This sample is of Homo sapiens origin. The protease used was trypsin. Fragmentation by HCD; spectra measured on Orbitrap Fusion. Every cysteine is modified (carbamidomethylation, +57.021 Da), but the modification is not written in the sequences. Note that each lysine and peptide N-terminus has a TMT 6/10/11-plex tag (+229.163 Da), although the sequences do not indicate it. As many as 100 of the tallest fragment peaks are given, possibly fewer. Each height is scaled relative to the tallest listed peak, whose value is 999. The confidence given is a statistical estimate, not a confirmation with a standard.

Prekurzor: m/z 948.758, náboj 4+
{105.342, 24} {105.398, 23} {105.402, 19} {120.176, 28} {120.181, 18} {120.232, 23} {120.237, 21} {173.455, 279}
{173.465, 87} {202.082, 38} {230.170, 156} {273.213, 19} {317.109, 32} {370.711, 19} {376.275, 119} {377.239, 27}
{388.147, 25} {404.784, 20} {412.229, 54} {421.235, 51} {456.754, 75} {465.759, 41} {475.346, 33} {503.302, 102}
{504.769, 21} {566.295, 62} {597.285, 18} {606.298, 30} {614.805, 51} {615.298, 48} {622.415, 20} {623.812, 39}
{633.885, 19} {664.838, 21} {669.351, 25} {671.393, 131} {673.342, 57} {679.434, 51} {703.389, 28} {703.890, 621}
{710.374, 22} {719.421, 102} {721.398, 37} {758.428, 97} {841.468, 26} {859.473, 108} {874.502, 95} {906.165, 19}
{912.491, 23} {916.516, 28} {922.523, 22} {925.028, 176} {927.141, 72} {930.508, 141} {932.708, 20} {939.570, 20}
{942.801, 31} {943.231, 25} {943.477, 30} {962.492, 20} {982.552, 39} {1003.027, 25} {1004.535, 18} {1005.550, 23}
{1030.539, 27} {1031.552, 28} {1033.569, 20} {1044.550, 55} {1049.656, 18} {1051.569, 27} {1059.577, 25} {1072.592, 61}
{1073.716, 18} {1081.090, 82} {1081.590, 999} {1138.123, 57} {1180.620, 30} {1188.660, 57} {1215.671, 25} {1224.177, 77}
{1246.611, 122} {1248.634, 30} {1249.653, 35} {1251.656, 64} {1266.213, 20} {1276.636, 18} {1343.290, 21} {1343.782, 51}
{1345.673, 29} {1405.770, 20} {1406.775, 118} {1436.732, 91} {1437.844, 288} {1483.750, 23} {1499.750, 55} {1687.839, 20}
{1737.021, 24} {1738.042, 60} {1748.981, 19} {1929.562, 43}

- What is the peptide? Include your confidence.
  ATTPASTANSDVATIPTDTPLKEENEGFVK (almost certain, 99%)

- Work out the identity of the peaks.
  1081.590 y15++, 925.028 y12++, 230.170 whole tag, 930.508 b8, 671.393 b5, 1246.611 b11, 376.275 y1, 859.473 b7, 503.302 b3, 758.428 b6, 874.502 y11++, 1224.177 y18++, 1072.592 y15-H2O++, 1138.123 y16++, 1188.660 y17++, 1044.550 b9, 1499.750 b14-H2O, 679.434 y4, 982.552 y13++, 202.082 NS internal, 721.398 y15+++, 475.346 y2, 317.109 NSD internal, 1180.620 y8, 1345.673 b12, 916.516 y12-NH3++, 1051.569 y7, 841.468 b7-H2O, 388.147 ANSD internal, 1215.671 y18-NH3++, 912.491 b8-H2O, 922.523 y6, 622.415 y3, 273.213 a1

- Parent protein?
  C-Jun-amino-terminal kinase-interacting protein 4 (SPAG9, O60271), residues 274 to 303.

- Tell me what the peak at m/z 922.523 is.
  Ion y6 is the peak at m/z 922.523: the last 6 residues (NEGFVK), charge 1+.